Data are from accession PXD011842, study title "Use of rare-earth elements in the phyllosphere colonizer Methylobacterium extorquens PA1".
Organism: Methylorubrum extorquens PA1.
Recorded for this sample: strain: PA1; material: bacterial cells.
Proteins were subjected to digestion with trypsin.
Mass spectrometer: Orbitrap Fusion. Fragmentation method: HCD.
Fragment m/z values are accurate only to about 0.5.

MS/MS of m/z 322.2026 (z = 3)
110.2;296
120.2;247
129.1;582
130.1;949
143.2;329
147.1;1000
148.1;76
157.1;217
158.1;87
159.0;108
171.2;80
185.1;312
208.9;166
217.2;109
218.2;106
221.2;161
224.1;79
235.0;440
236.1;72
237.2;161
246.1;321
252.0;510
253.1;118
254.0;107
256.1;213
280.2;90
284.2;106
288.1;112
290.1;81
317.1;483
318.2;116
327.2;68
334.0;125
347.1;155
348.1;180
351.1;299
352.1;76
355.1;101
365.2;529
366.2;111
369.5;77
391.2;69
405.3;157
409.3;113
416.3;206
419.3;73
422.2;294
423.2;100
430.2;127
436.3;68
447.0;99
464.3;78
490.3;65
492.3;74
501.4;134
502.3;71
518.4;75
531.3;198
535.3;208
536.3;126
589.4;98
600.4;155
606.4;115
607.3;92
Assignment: LNHVAIAVK, 0.99
Formula: C44H77N13O11
Backbone bonds with an ion: 7 of 8
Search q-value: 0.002
Assigned peaks:
mz,ion
129.1,y1-H2O
147.1,y1
246.1,y2
317.1,y3
348.1,b3-NH3
365.2,b3
366.2,b3 M+1
369.5,y7++
430.2,y4
464.3,b4
501.4,y5
535.3,b5
600.4,y6